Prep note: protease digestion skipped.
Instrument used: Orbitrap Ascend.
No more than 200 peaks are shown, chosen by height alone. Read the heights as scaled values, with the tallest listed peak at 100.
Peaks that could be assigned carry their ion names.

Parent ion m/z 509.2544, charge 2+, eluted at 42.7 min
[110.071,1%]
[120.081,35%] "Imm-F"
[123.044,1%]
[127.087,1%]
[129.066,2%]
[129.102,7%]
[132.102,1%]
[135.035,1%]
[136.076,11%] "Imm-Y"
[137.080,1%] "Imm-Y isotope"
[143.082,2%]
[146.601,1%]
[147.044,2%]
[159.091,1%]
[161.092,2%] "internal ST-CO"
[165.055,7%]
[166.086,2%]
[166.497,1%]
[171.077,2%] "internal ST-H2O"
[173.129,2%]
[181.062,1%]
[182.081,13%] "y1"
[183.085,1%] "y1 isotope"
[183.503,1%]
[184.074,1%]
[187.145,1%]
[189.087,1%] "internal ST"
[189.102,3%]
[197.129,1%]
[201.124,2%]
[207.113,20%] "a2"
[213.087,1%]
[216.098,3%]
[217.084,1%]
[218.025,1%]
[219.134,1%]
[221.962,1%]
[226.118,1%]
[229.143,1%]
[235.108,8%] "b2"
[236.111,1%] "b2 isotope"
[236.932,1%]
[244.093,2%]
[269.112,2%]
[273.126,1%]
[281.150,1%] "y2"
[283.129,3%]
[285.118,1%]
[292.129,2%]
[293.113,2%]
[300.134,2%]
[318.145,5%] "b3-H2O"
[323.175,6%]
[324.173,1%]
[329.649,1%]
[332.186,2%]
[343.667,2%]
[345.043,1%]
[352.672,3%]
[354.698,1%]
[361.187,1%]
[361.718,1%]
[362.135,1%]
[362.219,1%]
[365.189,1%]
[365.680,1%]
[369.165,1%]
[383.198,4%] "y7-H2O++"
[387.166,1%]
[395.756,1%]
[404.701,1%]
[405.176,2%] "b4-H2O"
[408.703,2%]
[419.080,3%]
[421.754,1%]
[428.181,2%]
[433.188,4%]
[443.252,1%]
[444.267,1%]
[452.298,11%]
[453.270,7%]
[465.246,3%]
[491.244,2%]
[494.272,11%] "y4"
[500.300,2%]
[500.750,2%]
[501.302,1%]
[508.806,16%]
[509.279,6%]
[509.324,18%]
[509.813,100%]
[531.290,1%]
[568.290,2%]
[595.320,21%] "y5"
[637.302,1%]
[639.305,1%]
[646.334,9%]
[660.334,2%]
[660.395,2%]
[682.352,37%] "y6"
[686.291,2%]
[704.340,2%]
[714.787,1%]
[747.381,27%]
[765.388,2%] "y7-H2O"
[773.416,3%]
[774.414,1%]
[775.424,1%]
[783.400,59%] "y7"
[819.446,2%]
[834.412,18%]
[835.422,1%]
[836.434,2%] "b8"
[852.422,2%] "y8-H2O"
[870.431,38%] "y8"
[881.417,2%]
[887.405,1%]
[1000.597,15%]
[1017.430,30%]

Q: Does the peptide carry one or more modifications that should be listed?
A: The answer is no.

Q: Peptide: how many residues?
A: It contains 9 residues.

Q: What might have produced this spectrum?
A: FSTSTGRVY
Confidence: confident, 99%
Not ruled out: none in contention

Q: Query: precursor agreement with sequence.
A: Calculation gives m/z 509.2536, hence an error of +1.5 ppm.

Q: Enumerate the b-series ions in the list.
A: b2 and b8.

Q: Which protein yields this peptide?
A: Serine/threonine-protein kinase NLK (NLK, Q9UBE8), residues 443 to 451.

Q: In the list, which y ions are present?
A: y1, y2, y4, y5, y6, y7 and y8.